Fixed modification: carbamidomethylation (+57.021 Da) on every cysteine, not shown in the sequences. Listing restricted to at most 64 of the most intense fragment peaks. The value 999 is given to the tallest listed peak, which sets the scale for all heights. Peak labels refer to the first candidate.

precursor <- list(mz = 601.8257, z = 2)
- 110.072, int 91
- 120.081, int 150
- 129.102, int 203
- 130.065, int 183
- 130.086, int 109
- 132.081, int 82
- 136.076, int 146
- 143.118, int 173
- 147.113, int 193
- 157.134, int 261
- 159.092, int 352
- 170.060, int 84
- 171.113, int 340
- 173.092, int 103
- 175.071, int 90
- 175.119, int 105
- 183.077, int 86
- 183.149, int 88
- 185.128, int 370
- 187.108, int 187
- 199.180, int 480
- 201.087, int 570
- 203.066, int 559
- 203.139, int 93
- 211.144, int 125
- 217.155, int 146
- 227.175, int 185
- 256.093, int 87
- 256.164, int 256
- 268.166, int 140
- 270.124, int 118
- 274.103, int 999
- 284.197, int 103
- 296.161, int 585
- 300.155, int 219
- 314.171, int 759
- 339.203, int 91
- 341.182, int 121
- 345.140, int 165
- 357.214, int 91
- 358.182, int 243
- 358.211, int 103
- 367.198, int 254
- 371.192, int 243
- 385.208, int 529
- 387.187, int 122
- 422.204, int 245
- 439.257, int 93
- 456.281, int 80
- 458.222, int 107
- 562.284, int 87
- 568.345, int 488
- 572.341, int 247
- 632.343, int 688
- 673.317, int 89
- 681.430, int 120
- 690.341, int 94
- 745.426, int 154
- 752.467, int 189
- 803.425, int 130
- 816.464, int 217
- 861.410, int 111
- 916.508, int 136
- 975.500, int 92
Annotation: 129.102 = y1-H2O, 130.086 = y1-NH3, 147.113 = y1, 175.071 = a2, 203.066 = b2, 256.093 = b3-H2O, 256.164 = internal AIA, 274.103 = b3, 300.155 = internal DAI, 358.182 = internal PIM[Oxidation], 358.211 = y3-CH4SO, 371.192 = internal DAIA, 387.187 = b4, 422.204 = y3, 458.222 = b5, 568.345 = y5-CH4SO, 632.343 = y5, 681.430 = y6-CH4SO, 745.426 = y6, 752.467 = y7-CH4SO, 816.464 = y7
Suggested sequence: SDAIALPIM[Oxidation]QK (confidence 0.99)
Monoisotopic mass: 1201.6377 Da
Explained intensity: 40%
Cleavages seen: 7 of 10
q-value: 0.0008
Residues the ladder does not order: S1-D2, P7-I8, M9-Q10

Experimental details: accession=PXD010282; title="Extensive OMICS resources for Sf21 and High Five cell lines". Species listed for the study: Spodoptera frugiperda and Trichoplusia ni. The sample: strain: Sf21; material: cells; extract: tryptic peptides, high pH reversed-phase prefractionated; method: MaxQuant Andromeda peak list, HCD FTMS. The sample was digested using trypsin. These are deconvoluted peaks, so an ion of higher charge, the precursor included, can appear at its 1+ m/z.